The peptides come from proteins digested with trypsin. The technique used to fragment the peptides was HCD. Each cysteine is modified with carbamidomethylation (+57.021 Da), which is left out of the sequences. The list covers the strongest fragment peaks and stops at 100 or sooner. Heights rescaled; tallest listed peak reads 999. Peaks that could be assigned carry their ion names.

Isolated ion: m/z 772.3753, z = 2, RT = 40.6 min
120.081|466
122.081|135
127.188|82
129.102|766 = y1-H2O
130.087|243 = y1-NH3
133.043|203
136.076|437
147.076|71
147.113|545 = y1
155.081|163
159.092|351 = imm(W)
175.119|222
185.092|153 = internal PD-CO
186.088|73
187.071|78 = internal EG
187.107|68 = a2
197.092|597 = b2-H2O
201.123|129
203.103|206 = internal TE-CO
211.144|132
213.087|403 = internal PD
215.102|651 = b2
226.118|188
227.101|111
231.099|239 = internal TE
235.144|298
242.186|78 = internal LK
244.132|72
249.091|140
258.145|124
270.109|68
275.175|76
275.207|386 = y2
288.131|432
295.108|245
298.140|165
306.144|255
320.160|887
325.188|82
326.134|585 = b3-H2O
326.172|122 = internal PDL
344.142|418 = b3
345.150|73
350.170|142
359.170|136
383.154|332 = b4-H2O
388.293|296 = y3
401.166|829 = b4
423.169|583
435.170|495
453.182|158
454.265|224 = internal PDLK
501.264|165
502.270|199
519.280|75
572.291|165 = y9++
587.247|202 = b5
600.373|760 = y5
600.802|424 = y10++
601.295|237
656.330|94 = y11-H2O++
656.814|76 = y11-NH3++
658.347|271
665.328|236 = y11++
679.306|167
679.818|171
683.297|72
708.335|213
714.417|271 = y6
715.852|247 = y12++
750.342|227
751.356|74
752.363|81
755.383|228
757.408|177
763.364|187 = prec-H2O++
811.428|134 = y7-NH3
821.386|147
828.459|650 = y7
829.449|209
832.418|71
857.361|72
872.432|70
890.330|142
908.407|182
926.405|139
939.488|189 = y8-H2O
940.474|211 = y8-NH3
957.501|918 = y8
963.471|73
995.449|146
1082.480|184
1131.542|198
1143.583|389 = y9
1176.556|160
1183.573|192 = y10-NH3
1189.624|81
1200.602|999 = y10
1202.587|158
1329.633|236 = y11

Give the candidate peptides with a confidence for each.
1. (+42.01)-ATEGWENNPDLKK, near certain, 99%

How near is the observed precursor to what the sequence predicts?
The m/z calculates to 772.3730, so the error is +3.0 ppm.